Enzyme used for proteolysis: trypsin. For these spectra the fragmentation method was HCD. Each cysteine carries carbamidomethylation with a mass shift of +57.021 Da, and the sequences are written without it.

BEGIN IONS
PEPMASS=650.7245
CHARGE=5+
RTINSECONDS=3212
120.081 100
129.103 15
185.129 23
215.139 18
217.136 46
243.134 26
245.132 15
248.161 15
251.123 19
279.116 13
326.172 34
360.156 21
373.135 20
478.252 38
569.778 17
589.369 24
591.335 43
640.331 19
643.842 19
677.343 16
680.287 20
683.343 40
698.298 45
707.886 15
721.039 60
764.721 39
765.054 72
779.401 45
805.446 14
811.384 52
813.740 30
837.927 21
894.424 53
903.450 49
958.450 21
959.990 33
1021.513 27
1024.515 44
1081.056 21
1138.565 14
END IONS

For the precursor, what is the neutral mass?
Mass (neutral) 3248.586 Da, computed as (m/z − 1.00728) × 5.

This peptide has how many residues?
27 amino acid residues.

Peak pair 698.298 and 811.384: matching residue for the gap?
The separation is 113.086, consistent with leucine or isoleucine (L/I) at residue mass 113.084.

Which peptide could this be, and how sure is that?
QDEPIDLFMIEIMEMKHKSETDTSLIR, 99%

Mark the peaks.
y5 = 589.369, y7 = 805.446, y9 = 1021.513, y11 2+ = 643.842, y12 2+ = 707.886, y14 2+ = 837.927, y15 2+ = 903.450, y16 2+ = 959.990, y16 3+ = 640.331, y17 2+ = 1024.515, y17 3+ = 683.343, y18 2+ = 1081.056, y18 3+ = 721.039, y19 3+ = 764.721, y20 3+ = 813.740, b3 = 373.135, b6 = 698.298, b7 = 811.384, b8 = 958.450, b6-H2O = 680.287, internal-IE-CO = 215.139, internal-MI-CO = 217.136, internal-IE = 243.134, internal-MI = 245.132, internal-FM-CO = 251.123, internal-FM = 279.116, internal-PID = 326.172, immonium F = 120.081, y19 3+ M+1 = 765.054